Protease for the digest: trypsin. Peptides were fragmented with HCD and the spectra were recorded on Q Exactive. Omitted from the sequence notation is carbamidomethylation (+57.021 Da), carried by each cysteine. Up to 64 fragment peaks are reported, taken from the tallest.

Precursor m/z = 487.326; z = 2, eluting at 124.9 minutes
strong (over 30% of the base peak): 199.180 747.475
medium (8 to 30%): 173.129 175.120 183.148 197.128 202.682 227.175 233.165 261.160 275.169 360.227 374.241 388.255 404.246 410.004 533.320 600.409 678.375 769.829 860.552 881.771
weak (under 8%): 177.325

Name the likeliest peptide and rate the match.
LIFLVLQK
Confidence: 99%
Next best: -

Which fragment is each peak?
a(2) = 199.180 | b(2) = 227.175 | IF-CO internal = 233.165 | IF internal = 261.160 | y(2) = 275.169 | FLV internal = 360.227 | b(3) = 374.241 | y(3) = 388.255 | y(5) = 600.409 | y(6) = 747.475 | y(7) = 860.552